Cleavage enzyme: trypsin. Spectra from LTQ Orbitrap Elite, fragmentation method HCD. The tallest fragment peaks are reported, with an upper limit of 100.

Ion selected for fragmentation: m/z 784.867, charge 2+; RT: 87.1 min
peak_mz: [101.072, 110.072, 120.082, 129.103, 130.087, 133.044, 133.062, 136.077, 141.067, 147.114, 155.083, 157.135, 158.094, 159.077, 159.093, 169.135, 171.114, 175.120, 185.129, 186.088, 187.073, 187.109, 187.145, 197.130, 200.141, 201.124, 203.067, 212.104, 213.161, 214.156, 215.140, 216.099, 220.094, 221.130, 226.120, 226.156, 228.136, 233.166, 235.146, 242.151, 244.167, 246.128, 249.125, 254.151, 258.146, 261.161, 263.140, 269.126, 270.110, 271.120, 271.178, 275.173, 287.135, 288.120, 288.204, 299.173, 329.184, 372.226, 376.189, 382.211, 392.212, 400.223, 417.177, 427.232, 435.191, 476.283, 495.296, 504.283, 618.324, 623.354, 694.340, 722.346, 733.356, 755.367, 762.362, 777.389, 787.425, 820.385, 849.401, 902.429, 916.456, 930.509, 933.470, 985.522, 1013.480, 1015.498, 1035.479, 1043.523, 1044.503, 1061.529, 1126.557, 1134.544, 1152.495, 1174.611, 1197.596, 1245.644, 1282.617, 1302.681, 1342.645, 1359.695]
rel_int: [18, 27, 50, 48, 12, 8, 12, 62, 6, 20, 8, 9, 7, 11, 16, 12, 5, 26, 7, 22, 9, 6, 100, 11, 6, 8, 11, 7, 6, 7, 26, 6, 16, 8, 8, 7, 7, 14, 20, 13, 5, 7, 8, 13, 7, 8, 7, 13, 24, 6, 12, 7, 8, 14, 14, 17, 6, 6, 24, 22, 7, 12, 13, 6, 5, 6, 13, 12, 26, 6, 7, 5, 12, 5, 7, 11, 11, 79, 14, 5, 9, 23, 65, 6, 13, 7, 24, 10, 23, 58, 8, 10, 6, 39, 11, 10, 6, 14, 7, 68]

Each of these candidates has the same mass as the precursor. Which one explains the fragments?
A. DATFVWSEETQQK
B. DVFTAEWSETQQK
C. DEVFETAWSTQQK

Choose A, DATFVWSEETQQK. Number of matched b and y ions: 10 for A, 4 for B and 4 for C.

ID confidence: very strong
Annotation: 101.072 is immonium Q; 120.082 is immonium F; 129.103 is y1-H2O+; 130.087 is y1-NH3+; 147.114 is y1+; 159.077 is a2+; 159.093 is immonium W; 187.073 is b2+; 258.146 is y2-NH3+; 270.110 is b3-H2O+; 275.173 is y2+; 288.120 is b3+; 417.177 is b4-H2O+; 435.191 is b4+; 504.283 is y4+; 762.362 is y6+; 849.401 is y7+; 1035.479 is y8+; 1134.544 is y9+